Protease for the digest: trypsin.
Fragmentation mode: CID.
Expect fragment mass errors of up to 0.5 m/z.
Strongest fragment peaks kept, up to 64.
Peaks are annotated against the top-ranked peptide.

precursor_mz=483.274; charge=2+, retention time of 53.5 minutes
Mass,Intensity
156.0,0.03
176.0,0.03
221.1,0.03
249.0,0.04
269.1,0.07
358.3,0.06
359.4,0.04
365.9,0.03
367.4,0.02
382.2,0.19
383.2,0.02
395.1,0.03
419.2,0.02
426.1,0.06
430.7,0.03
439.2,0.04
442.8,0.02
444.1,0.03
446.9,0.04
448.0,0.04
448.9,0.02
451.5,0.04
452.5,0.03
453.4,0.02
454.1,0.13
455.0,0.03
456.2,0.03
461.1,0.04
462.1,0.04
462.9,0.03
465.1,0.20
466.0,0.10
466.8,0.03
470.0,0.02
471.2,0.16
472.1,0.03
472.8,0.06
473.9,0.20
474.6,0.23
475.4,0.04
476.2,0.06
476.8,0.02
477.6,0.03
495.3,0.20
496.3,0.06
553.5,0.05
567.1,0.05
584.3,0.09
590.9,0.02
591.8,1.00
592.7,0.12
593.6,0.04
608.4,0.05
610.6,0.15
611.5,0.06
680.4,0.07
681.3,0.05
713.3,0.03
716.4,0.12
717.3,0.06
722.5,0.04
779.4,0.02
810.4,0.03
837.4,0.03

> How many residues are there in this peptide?
9 residues in total.

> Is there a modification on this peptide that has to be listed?
No modifications to list.

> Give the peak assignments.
{"y1 +H": 156.0, "y2 +L": 269.1, "y3 +L": 382.2, "y4 +L": 495.3, "y5 +L": 608.4, "y6 +N": 722.5, "y7 +D": 837.4, "b5": 471.2, "b6 +L": 584.3, "b8 +LL": 810.4, "b5-NH3": 454.1, "b7-NH3": 680.4, "y3 M+1": 383.2, "b5-NH3 M+1": 455.0, "b5 M+1": 472.1, "y4 M+1": 496.3}

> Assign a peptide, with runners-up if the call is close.
  AGDNLLLLH (0.99)

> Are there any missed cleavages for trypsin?
Missed cleavages: none.

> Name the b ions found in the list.
b5, b6 and b8.

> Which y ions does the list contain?
y1, y2, y3, y4, y5, y6 and y7.